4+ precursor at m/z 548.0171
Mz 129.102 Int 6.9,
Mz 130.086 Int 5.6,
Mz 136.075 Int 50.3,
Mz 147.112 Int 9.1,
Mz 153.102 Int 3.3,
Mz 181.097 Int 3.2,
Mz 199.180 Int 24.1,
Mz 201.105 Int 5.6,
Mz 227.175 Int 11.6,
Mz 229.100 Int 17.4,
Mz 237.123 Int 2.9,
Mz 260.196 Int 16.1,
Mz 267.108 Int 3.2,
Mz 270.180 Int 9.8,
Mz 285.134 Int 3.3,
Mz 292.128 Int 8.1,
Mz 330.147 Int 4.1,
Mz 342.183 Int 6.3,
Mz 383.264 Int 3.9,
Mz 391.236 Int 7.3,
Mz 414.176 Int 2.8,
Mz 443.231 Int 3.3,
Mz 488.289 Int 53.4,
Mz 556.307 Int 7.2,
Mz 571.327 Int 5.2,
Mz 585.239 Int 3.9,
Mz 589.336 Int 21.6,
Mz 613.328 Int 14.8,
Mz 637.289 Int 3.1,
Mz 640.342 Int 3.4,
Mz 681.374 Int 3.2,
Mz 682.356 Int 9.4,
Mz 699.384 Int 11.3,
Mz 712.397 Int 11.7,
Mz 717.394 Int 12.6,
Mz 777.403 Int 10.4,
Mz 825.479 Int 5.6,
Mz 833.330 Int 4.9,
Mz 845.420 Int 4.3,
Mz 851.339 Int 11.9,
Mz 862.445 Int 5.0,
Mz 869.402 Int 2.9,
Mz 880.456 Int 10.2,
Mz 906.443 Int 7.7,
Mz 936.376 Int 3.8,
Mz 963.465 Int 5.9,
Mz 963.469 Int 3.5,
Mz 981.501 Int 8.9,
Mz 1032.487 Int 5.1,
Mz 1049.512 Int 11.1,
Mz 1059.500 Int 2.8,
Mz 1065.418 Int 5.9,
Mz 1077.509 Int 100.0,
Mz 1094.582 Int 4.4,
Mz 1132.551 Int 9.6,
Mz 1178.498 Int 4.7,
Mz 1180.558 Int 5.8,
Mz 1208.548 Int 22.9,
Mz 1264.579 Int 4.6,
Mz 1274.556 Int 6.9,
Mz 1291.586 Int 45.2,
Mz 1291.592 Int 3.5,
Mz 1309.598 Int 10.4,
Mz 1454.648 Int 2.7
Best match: LLEHFHEGNMTYQTPMIK
Confidence: low, 50%
Alternatives: LLEHFHEGNMTYQTPMLK (low, 50%)
I/L variants: identical fragment masses.
Precursor neutral mass: 2188.039 Da
Fragment matches for the leading candidate: [(129.102, "y1-H2O"), (130.086, "y1-NH3"), (136.075, "imm Y"), (147.112, "y1"), (199.180, "a2"), (201.105, "int PM-CO"), (227.175, "b2"), (229.100, "int PM"), (260.196, "y2"), (267.108, "int EH"), (285.134, "int HF"), (292.128, "int YQ"), (330.147, "int TPM"), (342.183, "int PMI"), (391.236, "y3"), (414.176, "int EHF"), (443.231, "int TPMI"), (488.289, "y4"), (571.327, "y5-H2O"), (589.336, "y5"), (640.342, "b5"), (699.384, "y6-H2O"), (717.394, "y6"), (777.403, "b6"), (862.445, "y7-H2O"), (880.456, "y7"), (906.443, "b7"), (963.469, "b8"), (981.501, "y8"), (1049.512, "a9"), (1059.500, "b9-H2O"), (1077.509, "b9"), (1180.558, "a10"), (1208.548, "b10"), (1291.592, "b11-H2O"), (1309.598, "b11"), (1454.648, "b12-H2O")]
Further peaks fit a co-eluting peptide: GVLLVGPPGTGK (2+), giving b3 270.180, b4 383.264, y6 556.307, y7 613.328, y8 712.397, y9 825.479

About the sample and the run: Species of origin: Staphylococcus aureus. Proteolytic enzyme: trypsin. MS/MS acquired on Q Exactive.